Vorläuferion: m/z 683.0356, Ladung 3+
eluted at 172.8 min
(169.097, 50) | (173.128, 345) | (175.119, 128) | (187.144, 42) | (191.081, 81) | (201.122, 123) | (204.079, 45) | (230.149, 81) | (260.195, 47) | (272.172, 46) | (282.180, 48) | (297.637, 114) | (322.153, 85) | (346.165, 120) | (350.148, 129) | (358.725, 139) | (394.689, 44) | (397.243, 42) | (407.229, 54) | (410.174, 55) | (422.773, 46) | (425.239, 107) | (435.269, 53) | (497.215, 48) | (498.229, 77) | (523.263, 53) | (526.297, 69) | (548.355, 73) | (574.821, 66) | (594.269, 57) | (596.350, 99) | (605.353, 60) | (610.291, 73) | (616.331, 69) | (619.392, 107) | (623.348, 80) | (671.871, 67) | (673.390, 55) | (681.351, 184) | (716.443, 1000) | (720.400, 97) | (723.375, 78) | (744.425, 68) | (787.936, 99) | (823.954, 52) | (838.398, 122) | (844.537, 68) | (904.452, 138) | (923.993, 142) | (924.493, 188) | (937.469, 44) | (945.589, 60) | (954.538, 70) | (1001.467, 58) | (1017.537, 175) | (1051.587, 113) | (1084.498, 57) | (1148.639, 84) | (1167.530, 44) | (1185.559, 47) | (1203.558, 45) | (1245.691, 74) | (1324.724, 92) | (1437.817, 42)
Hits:
- SLSNAHIDYTTKPAIIFR (0.99)
Molecular formula: C93H147N25O27 | Calculated monoisotopic mass: 2046.0898 Da | Error: -2.4 ppm | Share of listed intensity explained: 58% | Cleavages seen: 13 of 17 | Protein: Host cell factor 1 (HCFC1, P51610)
Assignments:
(169.097, 50) <internal-PA> | (173.128, 345) <a_2> | (175.119, 128) <y_1> | (187.144, 42) <none> | (191.081, 81) <none> | (201.122, 123) <b_2> | (204.079, 45) <none> | (230.149, 81) <internal-TK> | (260.195, 47) <none> | (272.172, 46) <none> | (282.180, 48) <internal-PAI> | (297.637, 114) <none> | (322.153, 85) <none> | (346.165, 120) <none> | (350.148, 129) <none> | (358.725, 139) <y_6^2+> | (394.689, 44) <none> | (397.243, 42) <none> | (407.229, 54) <none> | (410.174, 55) <internal-SNAH> | (422.773, 46) <y_7^2+> | (425.239, 107) <none> | (435.269, 53) <y_3> | (497.215, 48) <none> | (498.229, 77) <none> | (523.263, 53) <none> | (526.297, 69) <none> | (548.355, 73) <y_4> | (574.821, 66) <none> | (594.269, 57) <none> | (596.350, 99) <y_10-H2O^2+> | (605.353, 60) <y_10^2+> | (610.291, 73) <b_6> | (616.331, 69) <y_16^3+> | (619.392, 107) <y_5> | (623.348, 80) <none> | (671.871, 67) <none> | (673.390, 55) <none> | (681.351, 184) <none> | (716.443, 1000) <y_6> | (720.400, 97) <none> | (723.375, 78) <b_7> | (744.425, 68) <none> | (787.936, 99) <y_13^2+> | (823.954, 52) <none> | (838.398, 122) <b_8> | (844.537, 68) <y_7> | (904.452, 138) <none> | (923.993, 142) <y_16^2+> | (924.493, 188) <y_16^2+ iso1> | (937.469, 44) <none> | (945.589, 60) <y_8> | (954.538, 70) <none> | (1001.467, 58) <b_9> | (1017.537, 175) <none> | (1051.587, 113) <none> | (1084.498, 57) <b_10-H2O> | (1148.639, 84) <none> | (1167.530, 44) <none> | (1185.559, 47) <b_11-H2O> | (1203.558, 45) <b_11> | (1245.691, 74) <none> | (1324.724, 92) <y_11> | (1437.817, 42) <y_12>

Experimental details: Species sampled: Homo sapiens. Experimental condition: strain: K562; treatment: none (nuclear proteome); extract: nuclear extract, FASP digest; method: label-free, SAX fractionation; fraction: SAX pH 11. Fragmentation method: HCD.